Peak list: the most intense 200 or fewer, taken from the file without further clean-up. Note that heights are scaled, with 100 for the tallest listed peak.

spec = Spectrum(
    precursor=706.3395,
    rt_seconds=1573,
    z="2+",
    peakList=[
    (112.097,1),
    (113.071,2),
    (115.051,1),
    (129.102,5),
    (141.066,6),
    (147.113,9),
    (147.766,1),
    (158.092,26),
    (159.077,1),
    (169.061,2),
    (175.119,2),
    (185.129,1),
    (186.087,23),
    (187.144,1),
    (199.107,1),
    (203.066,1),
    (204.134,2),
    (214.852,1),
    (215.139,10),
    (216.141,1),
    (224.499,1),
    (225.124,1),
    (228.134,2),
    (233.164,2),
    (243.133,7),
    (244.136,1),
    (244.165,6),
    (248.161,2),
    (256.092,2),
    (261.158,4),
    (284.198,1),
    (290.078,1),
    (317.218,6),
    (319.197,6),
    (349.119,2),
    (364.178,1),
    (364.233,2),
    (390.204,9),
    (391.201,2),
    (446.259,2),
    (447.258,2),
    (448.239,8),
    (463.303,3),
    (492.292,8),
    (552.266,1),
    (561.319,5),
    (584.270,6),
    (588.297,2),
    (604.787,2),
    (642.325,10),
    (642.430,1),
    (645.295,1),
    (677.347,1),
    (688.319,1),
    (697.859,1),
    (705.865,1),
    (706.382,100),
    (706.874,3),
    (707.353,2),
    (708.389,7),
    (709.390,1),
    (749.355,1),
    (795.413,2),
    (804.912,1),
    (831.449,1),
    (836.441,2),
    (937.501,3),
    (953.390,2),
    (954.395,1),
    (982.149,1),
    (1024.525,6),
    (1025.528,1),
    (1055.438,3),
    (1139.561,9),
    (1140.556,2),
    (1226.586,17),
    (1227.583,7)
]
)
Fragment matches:
147.113 y_1 +K
248.161 y_2 +T
319.197 y_3 +A
448.239 y_4 +E
561.319 y_5 +I
708.389 y_6 +F
836.441 y_7 +Q
937.501 y_8 +T
1024.525 y_9 +S
1139.561 y_10 +D
1226.586 y_11 +S
186.087 b_2 +NA
129.102 y_1-H2O
604.787 y_11-H2O 2+
169.061 b_2-NH3
256.092 b_3-NH3
158.092 a_2
141.066 internal-AS-H2O
159.077 internal-AS
203.066 internal-SD
215.139 internal-IE-CO
225.124 internal-IE-H2O
233.164 internal-FI-CO
243.133 internal-IE
261.158 internal-FI
390.204 internal-FIE
216.141 internal-IE-CO 13C
244.136 internal-IE 13C
709.390 y_6 13C
1025.528 y_9 13C
1140.556 y_10 13C
1227.583 y_11 13C
ID: NASDSTQFIEATK
Posterior probability: 99%
Chemical formula: C59H94N16O24
Calculated mass: 1410.6627 Da
Cleavages seen: 11 of 12
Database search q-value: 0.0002
Species: Psylliodes chrysocephalus
Neutral mass: 1410.664 Da
Order taken from the database: N1-A2

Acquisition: Sample: Psylliodes chrysocephalus. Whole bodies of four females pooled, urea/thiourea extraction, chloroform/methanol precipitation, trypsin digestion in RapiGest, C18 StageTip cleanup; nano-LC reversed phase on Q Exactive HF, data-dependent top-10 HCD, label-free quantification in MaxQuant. The sample: material: whole body, adult females (pool of 4). Digestion enzyme: trypsin. MS2 fragmentation method: HCD.